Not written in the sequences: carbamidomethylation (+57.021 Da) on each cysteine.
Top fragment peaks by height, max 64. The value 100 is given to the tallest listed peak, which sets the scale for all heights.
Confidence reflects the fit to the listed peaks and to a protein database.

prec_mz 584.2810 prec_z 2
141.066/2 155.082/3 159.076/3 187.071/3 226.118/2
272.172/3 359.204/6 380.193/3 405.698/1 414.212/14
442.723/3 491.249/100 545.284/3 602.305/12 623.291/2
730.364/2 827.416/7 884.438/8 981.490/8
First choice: GEPGPQGWSPR
Match confidence: 0.99
Formula: C51H74N16O16
Share of listed intensity explained: 99%
Cleavages seen: 8 of 10
Protein: dCTP pyrophosphatase 1 (DCTPP1, Q9H773)
Species: Homo sapiens
Stretches of unproven order: G1-E2, P10-R11
Annotation:
141.066/2(unknown) 155.082/3(int(PG)) 159.076/3(a2) 187.071/3(b2) 226.118/2(int(PQ))
272.172/3(y2) 359.204/6(y3) 380.193/3(int(PGPQ)) 405.698/1(y7-NH3++) 414.212/14(y7++)
442.723/3(y8++) 491.249/100(y9++) 545.284/3(y4) 602.305/12(y5) 623.291/2(int(PGPQGW))
730.364/2(y6) 827.416/7(y7) 884.438/8(y8) 981.490/8(y9)

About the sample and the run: Species sampled: Homo sapiens. Spectra were acquired by HCD fragmentation.